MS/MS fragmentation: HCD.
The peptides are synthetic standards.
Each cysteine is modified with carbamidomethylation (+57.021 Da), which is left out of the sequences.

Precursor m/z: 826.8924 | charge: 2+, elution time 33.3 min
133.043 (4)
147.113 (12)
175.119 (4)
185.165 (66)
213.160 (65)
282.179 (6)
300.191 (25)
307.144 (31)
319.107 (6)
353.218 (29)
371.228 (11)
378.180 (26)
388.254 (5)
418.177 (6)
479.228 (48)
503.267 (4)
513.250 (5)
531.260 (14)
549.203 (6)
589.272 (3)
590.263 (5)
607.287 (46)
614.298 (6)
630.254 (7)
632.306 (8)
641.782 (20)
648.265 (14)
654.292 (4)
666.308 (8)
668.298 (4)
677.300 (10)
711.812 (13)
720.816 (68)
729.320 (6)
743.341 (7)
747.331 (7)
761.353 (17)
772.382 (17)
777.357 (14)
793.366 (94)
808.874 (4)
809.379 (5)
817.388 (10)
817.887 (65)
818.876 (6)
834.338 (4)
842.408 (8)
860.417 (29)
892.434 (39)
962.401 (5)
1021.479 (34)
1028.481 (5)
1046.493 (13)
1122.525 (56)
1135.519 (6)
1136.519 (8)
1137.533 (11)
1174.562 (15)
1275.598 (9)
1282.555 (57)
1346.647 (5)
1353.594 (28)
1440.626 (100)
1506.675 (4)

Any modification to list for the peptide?
Modifications to report: none.

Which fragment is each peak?
133.043	immonium C(cam)
147.113	y1
185.165	a2
213.160	b2
282.179	b3-H2O
300.191	b3
307.144	y2
319.107	internal-SAC
353.218	b4-H2O
371.228	b4
378.180	y3
479.228	y4
503.267	a5
513.250	b5-H2O
531.260	b5
589.272	y5-H2O
590.263	y5-NH3
607.287	y5
614.298	b6-H2O
632.306	b6
641.782	y10^2
668.298	y11-H2O^2
677.300	y11^2
711.812	y12-H2O^2
720.816	y12^2
743.341	b7-H2O
761.353	b7
777.357	y13^2
793.366	y6
817.887	prec-H2O^2
842.408	b8-H2O
860.417	b8
892.434	y7
1021.479	y8
1028.481	b9-H2O
1046.493	b9
1122.525	y9
1174.562	b10
1275.598	b11
1282.555	y10
1346.647	b12
1353.594	y11
1440.626	y12
1506.675	b13

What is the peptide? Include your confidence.
VISACTEVWQTACK
ID confidence: 0.99

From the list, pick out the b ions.
b2, b3, b4, b5, b6, b7, b8, b9, b10, b11, b12 and b13.

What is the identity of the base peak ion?
The ion y12 accounts for m/z 1440.626: the last 12 residues (SACTEVWQTACK), charge 1+.

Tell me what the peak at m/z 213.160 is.
m/z 213.160 is b2: the first 2 residues (VI), charge 1+.

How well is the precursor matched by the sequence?
Theoretical m/z = 826.8922, thus error = +0.3 ppm.